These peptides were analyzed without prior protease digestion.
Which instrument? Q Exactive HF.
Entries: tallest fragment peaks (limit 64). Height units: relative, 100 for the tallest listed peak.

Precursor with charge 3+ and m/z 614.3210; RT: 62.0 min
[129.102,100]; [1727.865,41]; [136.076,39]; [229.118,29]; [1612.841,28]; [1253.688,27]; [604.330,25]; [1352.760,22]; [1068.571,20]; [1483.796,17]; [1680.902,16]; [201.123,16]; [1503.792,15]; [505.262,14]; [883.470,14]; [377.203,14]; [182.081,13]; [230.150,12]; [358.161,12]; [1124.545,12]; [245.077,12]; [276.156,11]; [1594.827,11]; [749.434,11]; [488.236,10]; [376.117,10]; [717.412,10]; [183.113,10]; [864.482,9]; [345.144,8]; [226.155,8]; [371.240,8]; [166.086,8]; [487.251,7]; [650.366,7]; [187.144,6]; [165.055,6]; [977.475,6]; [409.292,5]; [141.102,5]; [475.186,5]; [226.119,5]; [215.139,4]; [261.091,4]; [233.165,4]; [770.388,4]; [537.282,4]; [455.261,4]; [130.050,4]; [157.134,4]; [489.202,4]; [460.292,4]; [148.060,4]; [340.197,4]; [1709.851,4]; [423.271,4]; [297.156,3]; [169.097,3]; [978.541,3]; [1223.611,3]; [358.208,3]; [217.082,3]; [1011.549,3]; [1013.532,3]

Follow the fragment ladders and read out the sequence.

The precursor at m/z 614.3210 with charge 3+ has a neutral mass of 1839.941 Da.

y series | from C-terminus | start H2O + H+ (19.018):
y1 148.060: +129.042 = E
y2 276.156: +128.096 = K
y3 377.203: +101.047 = T
y4 505.262: +128.059 = Q
y5 604.330: +99.068 = V
y6 717.412: +113.082 = L/I
y7 864.482: +147.070 = F
y8 1011.549: +147.067 = F
y9 1068.571: +57.022 = G
y11 1253.688: +185.117 = possibly G + K (order not shown)
y12 1352.760: +99.072 = V
y13 1483.796: +131.036 = M
y14 1612.841: +129.045 = E
y15 1727.865: +115.024 = D
Going from the last y ion to the whole peptide (MH+): 113.08 = L/I

b ladder, read from the N-terminal end, beginning with a proton (1.007):
b2 229.118: +228.111 = possibly D + L/I, or E + V, or M + P (order not shown)
b3 358.161: +129.043 = E
b4 489.202: +131.041 = M
b ion 977.475: +488.273 = a gap, left open
b ion 1124.545: +147.070 = F

Partial sequence: LDEMV<gap 185.117>GFFLVQTKE. L is written for L/I.

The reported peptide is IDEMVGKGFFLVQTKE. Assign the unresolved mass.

Gap 185.117 -> GK (185.116)
Its calculated mass is 1839.944 Da, and the precursor gives 1839.941.

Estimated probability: 0.99
Matched peaks:
y1+ 148.060
y2+ 276.156
y3+ 377.203
y4+ 505.262
y5+ 604.330
y6+ 717.412
y7+ 864.482
y8+ 1011.549
y9+ 1068.571
y11+ 1253.688
y12+ 1352.760
y13+ 1483.796
y14+ 1612.841
y15+ 1727.865
b2+ 229.118
b3+ 358.161
b4+ 489.202
b9+ 977.475
b10+ 1124.545
y1-H2O+ 130.050
y4-H2O+ 487.251
y4-NH3+ 488.236
y14-H2O+ 1594.827
y15-H2O+ 1709.851
a2+ 201.123
internal DE-CO 217.082
internal TK 230.150
internal DE 245.077
internal EM 261.091
internal QTK-H2O 340.197
internal QTK 358.208
internal DEM 376.117
internal DEMV 475.186